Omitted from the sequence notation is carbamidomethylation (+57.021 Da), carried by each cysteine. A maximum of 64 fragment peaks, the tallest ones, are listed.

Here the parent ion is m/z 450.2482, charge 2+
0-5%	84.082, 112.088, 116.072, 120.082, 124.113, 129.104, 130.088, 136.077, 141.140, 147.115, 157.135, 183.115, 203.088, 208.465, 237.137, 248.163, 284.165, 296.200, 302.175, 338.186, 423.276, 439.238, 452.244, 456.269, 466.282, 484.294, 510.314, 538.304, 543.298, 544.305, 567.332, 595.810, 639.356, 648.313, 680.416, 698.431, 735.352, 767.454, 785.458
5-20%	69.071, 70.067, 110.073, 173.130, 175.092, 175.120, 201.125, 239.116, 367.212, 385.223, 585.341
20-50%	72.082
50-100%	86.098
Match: HTKVAN(deam)TK [low] or HTKVANTK with an M+1 precursor [very low]
Measured neutral mass: 898.482 Da
Fragment matches under the best match: imm. V 72.082; imm. K-NH3 84.082; imm. H 110.073; y1-H2O 129.104; y1-NH3 130.088; y1 147.115; b2 239.116; y2 248.163; b3 367.212; b4 466.282

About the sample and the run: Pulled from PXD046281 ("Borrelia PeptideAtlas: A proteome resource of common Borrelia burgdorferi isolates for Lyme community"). The biological material was derived from Borreliella burgdorferi. Proteome resource for common Borrelia burgdorferi isolates, built from total proteome, secretome and membrane proteome datasets of laboratory and infective isolates grown under different conditions. These runs cover B31 in stationary phase, surface-biotinylated membrane proteome of B31-5A4, and a high pH fractionated total proteome of B31-5A4. Sample conditions: strain: B31; time: stationary phase; method: Q Exactive.